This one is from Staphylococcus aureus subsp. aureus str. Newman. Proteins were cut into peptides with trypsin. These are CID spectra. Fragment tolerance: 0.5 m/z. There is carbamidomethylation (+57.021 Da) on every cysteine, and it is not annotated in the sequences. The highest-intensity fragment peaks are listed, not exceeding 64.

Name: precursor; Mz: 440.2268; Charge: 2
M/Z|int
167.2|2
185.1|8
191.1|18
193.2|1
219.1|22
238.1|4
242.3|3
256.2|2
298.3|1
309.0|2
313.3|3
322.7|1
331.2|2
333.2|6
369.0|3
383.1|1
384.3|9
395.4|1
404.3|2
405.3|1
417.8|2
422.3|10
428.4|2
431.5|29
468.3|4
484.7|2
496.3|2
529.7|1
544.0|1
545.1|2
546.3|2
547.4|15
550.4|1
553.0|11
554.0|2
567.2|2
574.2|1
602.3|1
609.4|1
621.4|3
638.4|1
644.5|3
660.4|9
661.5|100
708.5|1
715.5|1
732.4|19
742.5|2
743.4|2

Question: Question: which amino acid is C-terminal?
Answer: Lysine (K)

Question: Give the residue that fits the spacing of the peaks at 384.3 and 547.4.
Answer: Taking the difference yields 163.1, in agreement with tyrosine (Y), residue mass 163.1.

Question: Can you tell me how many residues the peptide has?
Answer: It contains 8 residues.

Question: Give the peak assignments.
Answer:
| m/z | ion |
|---|---|
| 242.3 | y2+ +SK[Label:13C(6)15N(2)] |
| 313.3 | y3+ +A |
| 384.3 | y4+ +A |
| 547.4 | y5+ +Y |
| 661.5 | y6+ +N |
| 732.4 | y7+ +A |
| 219.1 | b2+ +FA |
| 333.2 | b3+ +N |
| 496.3 | b4+ +Y |
| 567.2 | b5+ +A |
| 644.5 | y6-NH3+ |
| 621.4 | b6-NH3+ |
| 191.1 | a2+ |
| 468.3 | a4+ |
| 431.5 | precursor-H2O++ |

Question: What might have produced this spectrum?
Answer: FANYAASK[Label:13C(6)15N(2)], confident

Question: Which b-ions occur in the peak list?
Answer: b2, b3, b4 and b5.

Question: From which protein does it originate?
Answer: Type II NADH:quinone oxidoreductase (SAV0941, Q99VE0), residues 145 to 152.

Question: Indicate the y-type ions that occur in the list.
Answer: y2, y3, y4, y5, y6 and y7.